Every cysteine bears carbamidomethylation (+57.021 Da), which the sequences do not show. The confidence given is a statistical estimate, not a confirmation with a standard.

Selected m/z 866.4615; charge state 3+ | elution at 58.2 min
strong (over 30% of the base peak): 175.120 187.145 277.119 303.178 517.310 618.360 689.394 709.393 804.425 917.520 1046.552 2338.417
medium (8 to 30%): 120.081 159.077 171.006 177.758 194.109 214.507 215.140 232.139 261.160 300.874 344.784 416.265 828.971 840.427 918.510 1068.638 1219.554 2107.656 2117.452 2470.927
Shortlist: {"TLVSVPHGNDIASLFELDATTLQR": "90%"}
Elemental formula: C114H185N31O38
Bond coverage: 10 of 23
Protein match: Inositol 1,4,5-trisphosphate-gated calcium channel ITPR2 (ITPR2, Q14571)
Observed mass: 2596.363 Da
Ions assigned: y1 = 175.120 | y2 = 303.178 | y3 = 416.265 | y4 = 517.310 | y5 = 618.360 | y6 = 689.394 | y7 = 804.425 | y8 = 917.520 | y9 = 1046.552 | b2 = 215.140 | a2 = 187.145 | AS internal = 159.077 | LF internal = 261.160 | FE internal = 277.119 | immonium F = 120.081

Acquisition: Derived from Homo sapiens. Method used for fragmentation: HCD.